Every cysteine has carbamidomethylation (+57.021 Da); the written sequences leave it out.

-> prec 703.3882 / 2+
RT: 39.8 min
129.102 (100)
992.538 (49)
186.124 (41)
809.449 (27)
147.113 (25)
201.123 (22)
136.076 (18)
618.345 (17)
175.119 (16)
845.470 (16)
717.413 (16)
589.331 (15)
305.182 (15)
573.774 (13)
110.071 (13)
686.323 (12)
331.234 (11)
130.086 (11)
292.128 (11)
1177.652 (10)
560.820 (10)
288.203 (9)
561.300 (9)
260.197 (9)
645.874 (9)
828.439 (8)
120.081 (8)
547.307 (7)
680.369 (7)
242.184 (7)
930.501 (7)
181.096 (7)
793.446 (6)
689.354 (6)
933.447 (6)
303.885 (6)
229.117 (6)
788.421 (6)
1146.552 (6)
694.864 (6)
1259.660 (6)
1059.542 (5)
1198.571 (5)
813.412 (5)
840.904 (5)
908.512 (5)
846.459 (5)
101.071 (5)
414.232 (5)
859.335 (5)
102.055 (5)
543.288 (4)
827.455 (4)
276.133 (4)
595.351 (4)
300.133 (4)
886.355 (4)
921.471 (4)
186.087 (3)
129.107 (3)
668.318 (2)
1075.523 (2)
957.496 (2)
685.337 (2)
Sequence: DLGKFQVATDALK
Match probability: 0.99
Modifications: none
Elemental formula: C63H104N16O20
Calculated mass: 1404.7613 Da
Bonds covered: 11 of 12
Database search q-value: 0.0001
From protein: Nuclear mitotic apparatus protein 1 (NUMA1, Q14980)
Location: 1696-1708
Species: Homo sapiens
Order not fixed by the main ion series: T9-D10
Labelled peaks:
101.07: imm. Q
120.08: imm. F
129.10: y1-H2O
130.09: y1-NH3
147.11: y1
186.12: internal-GK
201.12: a2
229.12: b2
242.18: y2-H2O
260.20: y2
276.13: internal-FQ
331.23: y3
414.23: b4
543.29: b5-H2O
547.31: y5
560.82: y10++
561.30: b5
589.33: y11++
618.35: y6
645.87: y12++
689.35: b6
694.86: p-NH3++
717.41: y7
788.42: b7
827.46: y8-H2O
828.44: y8-NH3
845.47: y8
992.54: y9
1177.65: y11
1259.66: b12

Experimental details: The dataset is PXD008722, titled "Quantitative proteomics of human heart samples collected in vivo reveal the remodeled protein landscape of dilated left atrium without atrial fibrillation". The sample derives from Homo sapiens. Conditions of this sample: material: right atrium biopsy; clinical group: mitral valve regurgitation; fraction: 8. The protease here was trypsin. The instrument was Q Exactive, and the fragmentation method was HCD.